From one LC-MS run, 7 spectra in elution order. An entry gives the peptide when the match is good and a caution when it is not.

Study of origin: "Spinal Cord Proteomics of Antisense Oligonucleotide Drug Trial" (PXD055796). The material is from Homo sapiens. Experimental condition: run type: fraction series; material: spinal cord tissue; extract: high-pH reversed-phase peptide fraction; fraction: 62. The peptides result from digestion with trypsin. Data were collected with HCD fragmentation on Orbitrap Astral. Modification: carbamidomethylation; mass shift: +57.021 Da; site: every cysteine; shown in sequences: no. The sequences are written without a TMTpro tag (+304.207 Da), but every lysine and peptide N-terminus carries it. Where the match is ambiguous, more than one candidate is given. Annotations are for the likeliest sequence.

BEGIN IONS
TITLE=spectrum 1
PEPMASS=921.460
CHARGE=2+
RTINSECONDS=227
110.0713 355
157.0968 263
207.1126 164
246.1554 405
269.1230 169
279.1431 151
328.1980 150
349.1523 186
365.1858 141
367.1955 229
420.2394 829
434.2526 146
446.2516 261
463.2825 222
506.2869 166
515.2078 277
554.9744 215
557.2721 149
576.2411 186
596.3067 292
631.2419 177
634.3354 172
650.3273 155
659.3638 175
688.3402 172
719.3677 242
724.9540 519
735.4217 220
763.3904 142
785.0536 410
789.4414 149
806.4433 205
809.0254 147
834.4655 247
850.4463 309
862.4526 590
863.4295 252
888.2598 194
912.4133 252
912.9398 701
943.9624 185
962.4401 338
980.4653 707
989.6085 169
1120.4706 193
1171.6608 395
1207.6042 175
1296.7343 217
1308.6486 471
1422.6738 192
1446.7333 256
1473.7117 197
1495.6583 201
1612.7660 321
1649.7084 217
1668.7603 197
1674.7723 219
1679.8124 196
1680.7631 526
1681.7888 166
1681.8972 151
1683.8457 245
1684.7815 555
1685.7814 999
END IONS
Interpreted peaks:
mz,ion
246.1554,y2+
980.4653,y8+
1207.6042,y10+
1308.6486,y11+
1422.6738,y12+
420.2394,b1+
763.3904,b4+
862.4526,b5+
962.4401,y8-H2O+
506.2869,a2+
834.4655,a5+
912.9398,p-NH3++
Top hit: DNTQVPSYCLNAR [very high]
Mods: only the fixed ones
Species: Homo sapiens

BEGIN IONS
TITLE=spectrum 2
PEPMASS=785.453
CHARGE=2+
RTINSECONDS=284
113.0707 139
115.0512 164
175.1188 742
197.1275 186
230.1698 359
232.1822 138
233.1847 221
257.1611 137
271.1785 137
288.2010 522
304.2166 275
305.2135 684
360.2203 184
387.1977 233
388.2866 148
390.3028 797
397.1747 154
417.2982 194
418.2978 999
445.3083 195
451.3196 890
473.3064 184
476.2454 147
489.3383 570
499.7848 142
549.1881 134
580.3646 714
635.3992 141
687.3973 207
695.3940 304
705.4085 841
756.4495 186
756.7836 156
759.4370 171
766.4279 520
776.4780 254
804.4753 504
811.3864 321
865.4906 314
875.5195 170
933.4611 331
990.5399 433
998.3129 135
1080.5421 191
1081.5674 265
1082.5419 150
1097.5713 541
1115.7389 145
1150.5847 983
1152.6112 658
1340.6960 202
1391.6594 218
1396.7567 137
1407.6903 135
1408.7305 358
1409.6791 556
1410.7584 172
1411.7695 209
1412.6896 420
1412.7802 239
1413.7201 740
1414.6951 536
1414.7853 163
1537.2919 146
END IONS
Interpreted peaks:
mz,ion
451.3196,y1+
580.3646,y2+
695.3940,y3+
766.4279,y4+
865.4906,y5+
1081.5674,y7+
1152.6112,y8+
418.2978,b1+
489.3383,b2+
705.4085,b4+
804.4753,b5+
875.5195,b6+
990.5399,b7+
687.3973,b4-H2O+
390.3028,a1+
776.4780,a5+
305.2135,cleaved tag
Top hit: IASEVADEK [very high]
Mods: only the fixed ones
Species: Homo sapiens

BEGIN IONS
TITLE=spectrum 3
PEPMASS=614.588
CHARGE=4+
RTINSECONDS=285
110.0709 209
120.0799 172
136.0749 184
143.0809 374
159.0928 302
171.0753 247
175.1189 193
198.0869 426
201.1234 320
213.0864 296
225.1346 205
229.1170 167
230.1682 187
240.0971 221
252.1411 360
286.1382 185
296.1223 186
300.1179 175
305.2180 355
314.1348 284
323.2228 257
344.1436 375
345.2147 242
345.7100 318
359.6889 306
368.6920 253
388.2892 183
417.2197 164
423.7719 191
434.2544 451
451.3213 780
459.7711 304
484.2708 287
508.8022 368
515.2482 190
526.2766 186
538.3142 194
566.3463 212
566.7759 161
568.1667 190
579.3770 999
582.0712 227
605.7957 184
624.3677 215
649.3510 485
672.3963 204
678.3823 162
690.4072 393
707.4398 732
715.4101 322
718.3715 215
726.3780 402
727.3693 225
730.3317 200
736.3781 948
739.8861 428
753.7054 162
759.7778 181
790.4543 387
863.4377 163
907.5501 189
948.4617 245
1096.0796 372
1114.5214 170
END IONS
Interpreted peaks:
mz,ion
451.3213,y1+
579.3770,y2+
707.4398,y3+
907.5501,y5+
434.2544,b1+
649.3510,b3+
736.3781,b4+
948.4617,b6+
690.4072,y3-NH3+
345.7100,y3-NH3++
718.3715,b4-H2O+
296.1223,int PDT-H2O
300.1179,int SPD
314.1348,int PDT
Top hit: ESQSPDTTIQ(+0.98)RTVQQK [high]
Mods: deamidation on Q10
Species: Homo sapiens

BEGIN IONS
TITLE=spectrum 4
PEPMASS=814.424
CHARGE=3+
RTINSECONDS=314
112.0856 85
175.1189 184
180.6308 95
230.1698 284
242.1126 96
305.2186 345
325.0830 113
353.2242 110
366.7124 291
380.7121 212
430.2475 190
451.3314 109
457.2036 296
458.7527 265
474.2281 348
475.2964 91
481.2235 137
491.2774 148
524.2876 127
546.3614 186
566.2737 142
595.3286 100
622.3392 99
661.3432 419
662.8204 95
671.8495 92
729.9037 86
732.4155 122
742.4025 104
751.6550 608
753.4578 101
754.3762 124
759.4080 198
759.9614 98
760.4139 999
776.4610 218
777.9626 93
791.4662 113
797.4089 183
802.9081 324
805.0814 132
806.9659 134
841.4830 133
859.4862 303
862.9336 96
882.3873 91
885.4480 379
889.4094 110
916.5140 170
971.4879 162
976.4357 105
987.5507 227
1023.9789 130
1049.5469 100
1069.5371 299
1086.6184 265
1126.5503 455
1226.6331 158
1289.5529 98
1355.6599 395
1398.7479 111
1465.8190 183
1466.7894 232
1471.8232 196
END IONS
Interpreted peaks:
mz,ion
175.1189,y1+
474.2281,y4+
885.4480,y9+
1069.5371,y11+
1126.5503,y12+
1355.6599,y15+
491.2774,b2+
661.3432,b4+
760.4139,b5+
859.4862,b6+
916.5140,b7+
987.5507,b8+
1086.6184,b9+
457.2036,y4-NH3+
754.3762,y17-H2O++
742.4025,b5-H2O+
841.4830,b6-H2O+
242.1126,int GPS
112.0856,Imm-R-NH3
Top hit: GEP(+15.99)GVVGAVGTAGPSGPSGLP(+15.99)GER [moderate]

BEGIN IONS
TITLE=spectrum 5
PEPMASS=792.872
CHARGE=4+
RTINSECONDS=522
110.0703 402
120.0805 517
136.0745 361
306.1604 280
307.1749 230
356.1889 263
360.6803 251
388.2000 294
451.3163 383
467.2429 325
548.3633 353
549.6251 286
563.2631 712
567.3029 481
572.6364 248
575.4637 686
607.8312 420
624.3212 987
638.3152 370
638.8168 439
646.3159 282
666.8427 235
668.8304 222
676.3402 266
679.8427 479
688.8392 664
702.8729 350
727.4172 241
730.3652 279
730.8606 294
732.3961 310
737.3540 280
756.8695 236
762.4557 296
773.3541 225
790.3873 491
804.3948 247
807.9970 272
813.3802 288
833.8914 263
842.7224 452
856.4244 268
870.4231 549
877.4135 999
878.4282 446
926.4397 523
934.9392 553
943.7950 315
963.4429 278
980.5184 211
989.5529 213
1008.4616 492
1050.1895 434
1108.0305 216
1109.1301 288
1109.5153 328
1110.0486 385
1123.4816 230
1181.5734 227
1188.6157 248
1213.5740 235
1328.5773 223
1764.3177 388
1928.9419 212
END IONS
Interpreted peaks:
mz,ion
306.1604,y2+
563.2631,y4+
676.3402,y5+
790.3873,y6+
877.4135,y7+
1123.4816,y9+
1008.4616,b6+
773.3541,y6-NH3+
730.3652,b4-NH3+
120.0805,Imm-F
Top hit: EAQNTCAM(+15.99)LTTFNEIDMSNIQEMR via the M+1 peak [high]
Mods: oxidation on M8
Species: Homo sapiens

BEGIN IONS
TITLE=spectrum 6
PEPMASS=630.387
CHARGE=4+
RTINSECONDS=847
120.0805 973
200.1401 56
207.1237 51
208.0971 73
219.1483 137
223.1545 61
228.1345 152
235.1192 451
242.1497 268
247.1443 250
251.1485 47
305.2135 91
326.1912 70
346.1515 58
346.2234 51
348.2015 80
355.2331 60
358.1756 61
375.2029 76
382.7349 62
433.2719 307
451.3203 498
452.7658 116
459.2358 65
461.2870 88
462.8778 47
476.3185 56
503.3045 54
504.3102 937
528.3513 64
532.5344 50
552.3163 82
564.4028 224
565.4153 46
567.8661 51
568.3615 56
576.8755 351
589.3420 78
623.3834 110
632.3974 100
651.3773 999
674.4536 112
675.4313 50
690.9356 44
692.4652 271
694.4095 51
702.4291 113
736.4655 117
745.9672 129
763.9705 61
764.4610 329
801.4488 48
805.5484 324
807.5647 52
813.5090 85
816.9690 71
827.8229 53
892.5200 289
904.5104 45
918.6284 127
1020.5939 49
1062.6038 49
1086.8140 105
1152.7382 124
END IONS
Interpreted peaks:
mz,ion
451.3203,y1+
564.4028,y2+
692.4652,y3+
805.5484,y4+
918.6284,y5+
528.3513,y6++
1152.7382,y7+
576.8755,y7++
763.9705,y10++
813.5090,y11++
433.2719,b1+
504.3102,b2+
651.3773,b3+
764.4610,b4+
892.5200,b5+
674.4536,y3-H2O+
675.4313,y3-NH3+
568.3615,y7-NH3++
476.3185,a2+
623.3834,a3+
736.4655,a4+
200.1401,int QV-CO
207.1237,int PH-CO
219.1483,int VF-CO
223.1545,int HI-CO
228.1345,int QV
235.1192,int PH
242.1497,int LQ
247.1443,int VF
251.1485,int HI
348.2015,int PHI
355.2331,int IIQ
375.2029,int QVF
461.2870,int PHII
589.3420,int PHIIQ
702.4291,int PHIIQL
120.0805,Imm-F
305.2135,cleaved tag
Top hit: QAFLQVFVQPHIIQLK via the M+1 peak [very high]
Mods: only the fixed ones
Species: Homo sapiens

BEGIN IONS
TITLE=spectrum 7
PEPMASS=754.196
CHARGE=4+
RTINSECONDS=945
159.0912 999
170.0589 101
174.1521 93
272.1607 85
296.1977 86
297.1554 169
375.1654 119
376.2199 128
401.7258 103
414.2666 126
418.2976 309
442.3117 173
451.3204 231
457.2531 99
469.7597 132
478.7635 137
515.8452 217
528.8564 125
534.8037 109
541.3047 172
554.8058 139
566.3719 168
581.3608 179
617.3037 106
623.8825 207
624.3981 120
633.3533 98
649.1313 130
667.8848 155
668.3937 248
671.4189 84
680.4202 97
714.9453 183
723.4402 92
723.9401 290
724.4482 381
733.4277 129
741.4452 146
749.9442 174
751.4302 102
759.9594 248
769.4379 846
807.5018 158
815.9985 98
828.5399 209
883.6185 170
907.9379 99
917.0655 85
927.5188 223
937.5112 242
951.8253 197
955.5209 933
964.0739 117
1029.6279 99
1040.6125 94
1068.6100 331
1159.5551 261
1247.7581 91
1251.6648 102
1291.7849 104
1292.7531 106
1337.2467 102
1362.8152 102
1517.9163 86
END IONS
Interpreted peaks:
mz,ion
451.3204,y1+
883.6185,y2+
442.3117,y2++
515.8452,y3++
566.3719,y4++
623.8825,y5++
680.4202,y6++
723.9401,y7++
1517.9163,y8+
815.9985,y9++
1029.6279,y14++
418.2976,b1+
581.3608,b2+
668.3937,b3+
769.4379,b4+
955.5209,b5+
1068.6100,b6+
671.4189,y6-H2O++
714.9453,y7-H2O++
807.5018,y9-NH3++
964.0739,y13-H2O++
751.4302,b4-H2O+
937.5112,b5-H2O+
1251.6648,b9-H2O+
741.4452,a4+
927.5188,a5+
1040.6125,a6+
272.1607,int LAS
375.1654,int STW
159.0912,Imm-W
724.4482,y7++ M+1
Top hit: LYSTWIGGSILASLDTFKK via the M+1 peak [very high]
Mods: only the fixed ones